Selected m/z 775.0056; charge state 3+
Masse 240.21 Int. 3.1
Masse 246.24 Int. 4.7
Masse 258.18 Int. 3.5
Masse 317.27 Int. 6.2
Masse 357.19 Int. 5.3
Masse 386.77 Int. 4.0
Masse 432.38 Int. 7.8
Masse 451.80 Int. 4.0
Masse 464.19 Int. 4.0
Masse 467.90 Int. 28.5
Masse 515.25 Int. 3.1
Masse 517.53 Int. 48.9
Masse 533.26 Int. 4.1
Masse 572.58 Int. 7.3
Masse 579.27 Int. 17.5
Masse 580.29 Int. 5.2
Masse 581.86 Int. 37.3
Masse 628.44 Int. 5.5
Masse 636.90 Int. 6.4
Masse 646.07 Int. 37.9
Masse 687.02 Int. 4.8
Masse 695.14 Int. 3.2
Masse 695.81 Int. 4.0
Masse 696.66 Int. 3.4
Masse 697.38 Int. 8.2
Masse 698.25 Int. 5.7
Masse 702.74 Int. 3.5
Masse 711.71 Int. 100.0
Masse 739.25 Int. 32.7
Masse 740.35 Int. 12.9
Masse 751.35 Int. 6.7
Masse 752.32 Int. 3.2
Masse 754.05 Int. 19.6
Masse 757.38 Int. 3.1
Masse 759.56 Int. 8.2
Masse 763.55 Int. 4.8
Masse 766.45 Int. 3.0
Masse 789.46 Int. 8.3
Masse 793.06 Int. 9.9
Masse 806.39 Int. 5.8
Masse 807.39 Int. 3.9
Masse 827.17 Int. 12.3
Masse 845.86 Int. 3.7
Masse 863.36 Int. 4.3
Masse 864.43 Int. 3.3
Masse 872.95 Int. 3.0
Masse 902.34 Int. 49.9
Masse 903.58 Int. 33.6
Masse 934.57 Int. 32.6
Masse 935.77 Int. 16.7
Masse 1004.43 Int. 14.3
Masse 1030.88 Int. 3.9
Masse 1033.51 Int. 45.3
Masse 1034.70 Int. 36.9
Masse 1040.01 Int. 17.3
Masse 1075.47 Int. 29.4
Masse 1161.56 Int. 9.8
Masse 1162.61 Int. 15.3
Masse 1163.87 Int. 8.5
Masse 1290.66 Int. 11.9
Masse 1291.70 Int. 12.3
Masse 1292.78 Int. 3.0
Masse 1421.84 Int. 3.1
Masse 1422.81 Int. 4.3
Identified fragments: 711.71 (b11++); 902.34 (y7); 517.53 (y8++ or b8++); 1033.51 (y8 or b8); 646.07 (b10++ or y10++); 739.25 (y6); 934.57 (b7); 467.90 (b7++); 579.27 (y5); 1162.61 (b9); 740.35 (y6 13C); 1290.66 (b10 or y10); 793.06 (b12++); 1161.56 (y9); 759.56 (y13++); 806.39 (b5); 628.44 (b4-H2O); 580.29 (y5 13C); 246.24 (y2); 863.36 (b6); 533.26 (b3); 464.19 (y4); 451.80 (y7++); 1421.84 (b11); 515.25 (b3-H2O); 872.95 (b13++)
Call: [TMT6plex]-DTSLC[Carbamidomethyl]GAVEQMYC[Carbamidomethyl]DM[Oxidation]AAR
Confidence: high
Mods: a TMT 6/10/11-plex tag on the N-terminus, carbamidomethylation on C5, carbamidomethylation on C13 and oxidation on M15 | Chemical formula: C90[13C]4H152N25[15N]O34S4 | Precursor error: -0.1 ppm | Explained intensity: 58% | Backbone bonds with an ion: 10 of 17 | Organism: Paratrimastix pyriformis | Residues whose order the peaks leave open: D1-S3, L4-C5, V8-E9, Q10-M11, M15-A16, A17-R18

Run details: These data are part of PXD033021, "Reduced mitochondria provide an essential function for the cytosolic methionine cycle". Organism: Paratrimastix pyriformis. Recorded for this sample: material: cells; tmt channels: differential centrifugation subcellular fractions (LOPIT). Digestion: trypsin. Fragmentation by CID; spectra measured on Orbitrap Fusion. Fragments were measured at unit resolution, so match them within 0.5 m/z.